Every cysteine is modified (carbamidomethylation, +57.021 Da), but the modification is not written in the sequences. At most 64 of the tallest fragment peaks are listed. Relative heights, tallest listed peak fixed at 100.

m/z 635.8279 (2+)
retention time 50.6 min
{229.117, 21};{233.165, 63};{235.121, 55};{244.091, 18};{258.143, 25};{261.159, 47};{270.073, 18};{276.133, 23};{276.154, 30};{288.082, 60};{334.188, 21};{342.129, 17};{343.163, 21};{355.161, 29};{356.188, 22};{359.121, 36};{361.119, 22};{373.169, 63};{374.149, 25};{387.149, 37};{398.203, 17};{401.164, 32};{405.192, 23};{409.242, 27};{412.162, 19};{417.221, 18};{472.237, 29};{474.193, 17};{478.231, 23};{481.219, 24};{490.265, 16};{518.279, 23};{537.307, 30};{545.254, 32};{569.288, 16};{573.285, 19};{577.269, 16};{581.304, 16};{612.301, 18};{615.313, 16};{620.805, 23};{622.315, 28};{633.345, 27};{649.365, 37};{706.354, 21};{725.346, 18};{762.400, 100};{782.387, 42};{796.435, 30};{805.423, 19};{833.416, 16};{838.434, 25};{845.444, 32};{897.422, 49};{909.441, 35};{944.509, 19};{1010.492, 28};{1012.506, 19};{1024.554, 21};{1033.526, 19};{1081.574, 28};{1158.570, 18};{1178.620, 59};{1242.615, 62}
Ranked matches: {"LFLDNMQYVK": "leaning"}
Precursor neutral mass: 1269.641 Da
Fragment annotation: 233.165 a2, 261.159 b2, 409.242 y3, 537.307 y4, 782.387 y6, 897.422 y7, 1010.492 y8

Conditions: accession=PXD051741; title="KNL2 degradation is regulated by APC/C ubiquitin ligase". The sample material stems from Arabidopsis thaliana. The sample: extract: IgG bead affinity purification, in-gel tryptic digest. The peptides result from digestion with trypsin. The mass spectrometer was maXis.